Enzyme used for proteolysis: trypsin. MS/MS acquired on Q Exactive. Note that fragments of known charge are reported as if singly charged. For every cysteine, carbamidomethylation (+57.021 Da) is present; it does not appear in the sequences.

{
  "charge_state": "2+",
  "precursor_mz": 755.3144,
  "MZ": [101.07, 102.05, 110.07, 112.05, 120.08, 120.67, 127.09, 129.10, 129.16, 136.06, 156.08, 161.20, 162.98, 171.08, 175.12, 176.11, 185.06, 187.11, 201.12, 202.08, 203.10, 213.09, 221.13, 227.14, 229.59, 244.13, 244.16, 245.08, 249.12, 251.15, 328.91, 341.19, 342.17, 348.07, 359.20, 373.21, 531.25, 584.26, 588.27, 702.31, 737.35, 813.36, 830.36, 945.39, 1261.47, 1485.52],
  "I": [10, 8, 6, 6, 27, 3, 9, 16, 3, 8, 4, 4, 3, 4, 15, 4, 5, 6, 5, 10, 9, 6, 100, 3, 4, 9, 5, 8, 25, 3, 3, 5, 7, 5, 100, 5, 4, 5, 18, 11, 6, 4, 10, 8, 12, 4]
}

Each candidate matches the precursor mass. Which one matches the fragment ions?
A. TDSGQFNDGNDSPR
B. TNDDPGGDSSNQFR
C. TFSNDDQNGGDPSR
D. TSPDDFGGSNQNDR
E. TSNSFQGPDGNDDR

C fits best. b and y ions matched to peaks: 3 for A, 1 for B, 8 for C, 1 for D and 1 for E.

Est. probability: 0.99
Peak identities: a2+ at 221.13, y3+ at 359.20, imm F at 120.08, b2+ at 249.12, y6+ at 588.27, y1+ at 175.12, y7+ at 702.31, y8+ at 830.36, internal SN at 202.08, imm Q at 101.07, y9+ at 945.39, y3-NH3+ at 342.17, internal DP at 213.09, y3-H2O+ at 341.19, y5+ at 531.25, y8-NH3+ at 813.36